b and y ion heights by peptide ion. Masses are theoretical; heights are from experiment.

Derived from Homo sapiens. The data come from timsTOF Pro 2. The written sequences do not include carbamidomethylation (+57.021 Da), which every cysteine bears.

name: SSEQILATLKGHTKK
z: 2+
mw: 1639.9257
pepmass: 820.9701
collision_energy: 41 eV
mz: [275.208, 376.255, 432.173, 545.257, 570.336, 658.341, 698.431, 729.378, 811.515, 912.562, 983.600, 1096.684, 1128.626, 1209.768, 1265.685]
intensity: [57, 60, 60, 73, 37, 25, 27, 24, 54, 90, 43, 100, 34, 21, 55]
assignment: ["y2", "y3", "b4", "b5", "y5", "b6", "y6", "b7", "y7", "y8", "y9", "y10", "b11", "y11", "b12"]

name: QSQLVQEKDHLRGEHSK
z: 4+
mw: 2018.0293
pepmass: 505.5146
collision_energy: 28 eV
mz: [371.204, 482.260, 539.773, 557.268, 597.299, 603.821, 668.342, 713.369, 732.371, 781.905, 813.410, 838.447, 963.512]
intensity: [32, 98, 59, 45, 100, 52, 87, 26, 57, 59, 37, 60, 21]
assignment: ["y3", "y8^2", "y9^2", "y5", "b10^2", "y10^2", "y11^2", "y6", "y12^2", "y13^2", "b7", "y14^2", "y8"]

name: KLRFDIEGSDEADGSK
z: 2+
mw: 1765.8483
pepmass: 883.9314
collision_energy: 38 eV
mz: [291.166, 606.273, 660.383, 773.467, 865.353, 902.509, 1161.590]
intensity: [100, 84, 85, 69, 55, 99, 26]
assignment: ["y3", "y6", "b5", "b6", "y9", "b7", "b10"]

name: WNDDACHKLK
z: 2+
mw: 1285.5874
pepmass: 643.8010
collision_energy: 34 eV
mz: [260.197, 301.130, 525.351, 756.419, 871.445, 986.472, 1027.405, 1100.515]
intensity: [77, 100, 50, 95, 60, 13, 34, 43]
assignment: ["y2", "b2", "y4", "y6", "y7", "y8", "b8", "y9"]

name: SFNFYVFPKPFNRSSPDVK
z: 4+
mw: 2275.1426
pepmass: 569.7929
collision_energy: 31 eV
mz: [246.181, 349.151, 458.261, 545.293, 573.799, 614.313, 632.325, 686.373, 759.907, 809.441, 890.973, 958.478, 1146.590, 1227.620, 1274.685]
intensity: [37, 34, 46, 42, 100, 96, 51, 51, 69, 48, 71, 43, 42, 73, 6]
assignment: ["y2", "b3", "y4", "y5", "y10^2", "b10^2", "y6", "y12^2", "y13^2", "y14^2", "y15^2", "b16^2", "y10", "b10", "y11"]

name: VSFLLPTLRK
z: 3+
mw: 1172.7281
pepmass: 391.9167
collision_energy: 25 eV
mz: [416.298, 447.260, 517.346, 614.398, 727.482, 840.567]
intensity: [34, 23, 51, 100, 13, 12]
assignment: ["y3", "b4", "y4", "y5", "y6", "y7"]

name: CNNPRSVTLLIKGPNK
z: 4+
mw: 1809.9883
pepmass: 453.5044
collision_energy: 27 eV
mz: [261.156, 275.081, 328.708, 358.208, 385.250, 389.124, 414.693, 415.230, 441.792, 465.217, 486.177, 521.759, 543.325, 578.301, 585.366, 634.843, 642.278, 656.409, 663.417, 711.943, 727.401, 768.965, 769.493, 828.378, 882.577, 929.426, 1042.510, 1155.594]
intensity: [27, 30, 39, 57, 33, 7, 30, 100, 35, 26, 14, 44, 71, 15, 29, 27, 14, 51, 31, 21, 17, 23, 16, 13, 13, 28, 18, 19]
assignment: ["y2", "b2", "y6^2", "y3", "y7^2", "b3", "b7^2", "y4", "y8^2", "b8^2", "b4", "b9^2", "y5", "b10^2", "y11^2", "b11^2", "b5", "y6", "y12^2", "y13^2", "b13^2", "y14^2", "y7", "b7", "y8", "b8", "b9", "b10"]

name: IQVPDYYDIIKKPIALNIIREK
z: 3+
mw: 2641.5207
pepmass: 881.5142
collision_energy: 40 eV
mz: [242.150, 276.155, 341.218, 432.257, 768.503, 772.468, 882.559, 956.589, 1103.136, 1107.536, 1151.662, 1166.726, 1201.196, 1265.226]
intensity: [94, 100, 75, 51, 7, 36, 56, 24, 65, 31, 94, 53, 56, 50]
assignment: ["b2", "y2", "b3", "y3", "y13^2", "y6", "y15^2", "y8", "y18^2", "b9", "y19^2", "y10", "y20^2", "y21^2"]

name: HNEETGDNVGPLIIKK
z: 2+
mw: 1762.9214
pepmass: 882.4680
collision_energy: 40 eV
mz: [388.292, 510.194, 611.242, 981.646, 1053.423, 1376.644]
intensity: [100, 55, 23, 28, 73, 46]
assignment: ["y3", "b4", "b5", "y9", "b10", "b13"]